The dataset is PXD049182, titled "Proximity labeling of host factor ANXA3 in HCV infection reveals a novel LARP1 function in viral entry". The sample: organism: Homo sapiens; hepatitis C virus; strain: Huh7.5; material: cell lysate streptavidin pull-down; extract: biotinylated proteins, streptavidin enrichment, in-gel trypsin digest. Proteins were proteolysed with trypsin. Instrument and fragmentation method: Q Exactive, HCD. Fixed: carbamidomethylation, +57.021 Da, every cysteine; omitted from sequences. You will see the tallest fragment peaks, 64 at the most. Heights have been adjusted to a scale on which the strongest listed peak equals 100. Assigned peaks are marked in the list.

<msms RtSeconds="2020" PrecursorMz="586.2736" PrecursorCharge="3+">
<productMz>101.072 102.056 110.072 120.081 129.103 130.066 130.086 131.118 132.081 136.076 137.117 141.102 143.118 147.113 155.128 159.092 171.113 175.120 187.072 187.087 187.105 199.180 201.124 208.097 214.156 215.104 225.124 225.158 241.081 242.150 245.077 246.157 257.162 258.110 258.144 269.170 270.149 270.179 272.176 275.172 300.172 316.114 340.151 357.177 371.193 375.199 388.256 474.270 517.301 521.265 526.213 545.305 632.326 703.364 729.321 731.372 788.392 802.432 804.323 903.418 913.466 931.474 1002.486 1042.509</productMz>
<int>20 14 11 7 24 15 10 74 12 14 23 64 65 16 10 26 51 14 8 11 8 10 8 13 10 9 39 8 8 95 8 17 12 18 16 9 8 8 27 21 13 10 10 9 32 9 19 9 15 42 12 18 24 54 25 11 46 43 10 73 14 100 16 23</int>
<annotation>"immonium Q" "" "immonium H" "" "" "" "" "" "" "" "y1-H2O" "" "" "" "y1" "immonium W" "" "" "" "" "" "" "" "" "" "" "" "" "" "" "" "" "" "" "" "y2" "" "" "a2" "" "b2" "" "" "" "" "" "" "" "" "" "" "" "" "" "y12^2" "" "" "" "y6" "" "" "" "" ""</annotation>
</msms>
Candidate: LWSSLQTHCCSQNK[+8.0142] (very low, 35%)
Measured neutral mass: 1755.799 Da